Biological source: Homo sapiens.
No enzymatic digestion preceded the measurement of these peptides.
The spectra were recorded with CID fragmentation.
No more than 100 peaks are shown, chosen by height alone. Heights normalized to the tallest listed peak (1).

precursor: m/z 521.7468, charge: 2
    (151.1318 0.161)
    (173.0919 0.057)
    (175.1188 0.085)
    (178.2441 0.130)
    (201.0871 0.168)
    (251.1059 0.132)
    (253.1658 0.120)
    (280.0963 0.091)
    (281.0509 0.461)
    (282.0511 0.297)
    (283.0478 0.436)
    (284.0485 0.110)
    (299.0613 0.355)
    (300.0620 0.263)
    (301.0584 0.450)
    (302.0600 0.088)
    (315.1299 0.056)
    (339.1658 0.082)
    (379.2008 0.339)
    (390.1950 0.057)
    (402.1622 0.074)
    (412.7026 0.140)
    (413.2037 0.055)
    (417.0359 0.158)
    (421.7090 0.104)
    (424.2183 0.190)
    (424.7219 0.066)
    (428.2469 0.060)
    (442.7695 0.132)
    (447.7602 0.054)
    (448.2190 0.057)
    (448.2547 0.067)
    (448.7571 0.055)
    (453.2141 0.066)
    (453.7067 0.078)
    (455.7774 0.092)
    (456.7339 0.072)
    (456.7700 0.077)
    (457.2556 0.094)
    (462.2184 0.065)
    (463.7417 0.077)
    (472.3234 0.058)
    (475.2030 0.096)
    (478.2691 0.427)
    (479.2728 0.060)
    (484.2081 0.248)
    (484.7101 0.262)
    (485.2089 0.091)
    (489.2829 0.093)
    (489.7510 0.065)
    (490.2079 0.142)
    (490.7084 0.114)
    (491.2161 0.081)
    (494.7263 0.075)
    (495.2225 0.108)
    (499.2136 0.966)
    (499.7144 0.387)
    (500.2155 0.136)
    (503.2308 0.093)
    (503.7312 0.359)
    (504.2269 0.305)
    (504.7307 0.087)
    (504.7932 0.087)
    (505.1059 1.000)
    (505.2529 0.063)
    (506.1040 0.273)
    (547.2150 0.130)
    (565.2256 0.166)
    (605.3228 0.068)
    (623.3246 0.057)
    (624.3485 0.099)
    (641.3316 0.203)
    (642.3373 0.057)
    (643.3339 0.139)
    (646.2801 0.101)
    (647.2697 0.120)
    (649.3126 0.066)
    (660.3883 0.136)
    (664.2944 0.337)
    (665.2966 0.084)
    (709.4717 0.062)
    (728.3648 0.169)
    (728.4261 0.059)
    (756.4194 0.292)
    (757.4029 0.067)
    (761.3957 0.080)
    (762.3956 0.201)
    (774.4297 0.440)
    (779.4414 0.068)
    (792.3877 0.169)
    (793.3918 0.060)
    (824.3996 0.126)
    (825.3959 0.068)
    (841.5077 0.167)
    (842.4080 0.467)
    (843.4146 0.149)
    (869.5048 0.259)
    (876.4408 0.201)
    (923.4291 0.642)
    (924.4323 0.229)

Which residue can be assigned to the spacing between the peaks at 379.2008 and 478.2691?
gap=99.0683; residue=valine (V); residue mass=99.0684

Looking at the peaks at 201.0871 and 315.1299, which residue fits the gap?
The match is asparagine (N): gap 114.0428, residue mass 114.0429.

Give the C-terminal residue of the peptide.
Threonine, i.e. T.

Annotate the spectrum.
ion	m/z
a2+	173.0919
b2+	201.0871
y2+	251.1059
b3+	315.1299
y3+	379.2008
b4+	402.1622
y7-H2O++	412.7026
y7-H2O++ iso1	413.2037
y7++	421.7090
b8-H2O++	453.2141
b8-NH3++	453.7067
b8++	462.2184
y4+	478.2691
y4+ iso1	479.2728
b5-H2O+	547.2150
b5+	565.2256
y5-H2O+	623.3246
y5+	641.3316
y5+ iso1	642.3373
b6-H2O+	646.2801
b6-NH3+	647.2697
b6+	664.2944
b6+ iso1	665.2966
y6+	728.3648
b7+	792.3877
b7+ iso1	793.3918
y7-H2O+	824.3996
y7-H2O+ iso1	825.3959
y7+	842.4080
y7+ iso1	843.4146
b8+	923.4291
b8+ iso1	924.4323

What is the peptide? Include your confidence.
  AENSYVKMT (confidence 0.99)

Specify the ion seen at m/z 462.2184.
mz=462.2184; ion=b8++; description=the first 8 residues (AENSYVKM), charge 2+

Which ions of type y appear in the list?
y2, y3, y4, y5, y6 and y7.

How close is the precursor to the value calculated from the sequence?
The calculated m/z comes out at 521.7473, for an error of -1.0 ppm.